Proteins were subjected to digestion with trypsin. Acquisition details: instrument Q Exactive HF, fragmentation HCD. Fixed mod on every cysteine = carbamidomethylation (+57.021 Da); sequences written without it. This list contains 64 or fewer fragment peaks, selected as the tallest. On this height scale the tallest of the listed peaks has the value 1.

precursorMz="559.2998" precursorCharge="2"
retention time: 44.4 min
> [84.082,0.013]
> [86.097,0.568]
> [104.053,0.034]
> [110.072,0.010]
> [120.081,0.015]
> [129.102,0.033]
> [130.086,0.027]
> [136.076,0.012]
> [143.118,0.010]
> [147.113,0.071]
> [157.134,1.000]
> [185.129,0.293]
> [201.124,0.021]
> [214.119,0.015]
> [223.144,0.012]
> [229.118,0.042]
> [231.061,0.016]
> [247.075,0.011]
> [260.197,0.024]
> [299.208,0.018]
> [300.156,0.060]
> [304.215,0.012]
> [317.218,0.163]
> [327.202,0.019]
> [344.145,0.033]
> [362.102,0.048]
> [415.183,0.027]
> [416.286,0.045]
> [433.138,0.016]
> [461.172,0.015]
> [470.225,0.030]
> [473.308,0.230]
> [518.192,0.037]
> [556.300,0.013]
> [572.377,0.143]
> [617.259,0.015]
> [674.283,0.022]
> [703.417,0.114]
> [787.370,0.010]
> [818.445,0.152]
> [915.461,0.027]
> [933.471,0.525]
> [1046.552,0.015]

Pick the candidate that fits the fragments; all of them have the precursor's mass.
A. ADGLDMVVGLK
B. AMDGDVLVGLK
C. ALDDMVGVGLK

It's C: ALDDMVGVGLK.

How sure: 99%
Peak labels:
| m/z | ion |
|---|---|
| 84.082 | K-17 immonium |
| 86.097 | L/I immonium |
| 104.053 | M immonium |
| 129.102 | y1-18 |
| 130.086 | y1-17 |
| 147.113 | y1 |
| 157.134 | a2 |
| 185.129 | b2 |
| 201.124 | int. LD-28 |
| 214.119 | int. GVG |
| 229.118 | int. LD |
| 231.061 | int. DD |
| 247.075 | int. DM |
| 260.197 | y2 |
| 299.208 | y3-18 |
| 300.156 | b3 |
| 317.218 | y3 |
| 327.202 | int. GVGL |
| 344.145 | int. LDD |
| 362.102 | int. DDM |
| 415.183 | b4 |
| 416.286 | y4 |
| 461.172 | int. DDMV |
| 473.308 | y5 |
| 572.377 | y6 |
| 703.417 | y7 |
| 818.445 | y8 |
| 915.461 | y9-18 |
| 933.471 | y9 |
| 1046.552 | y10 |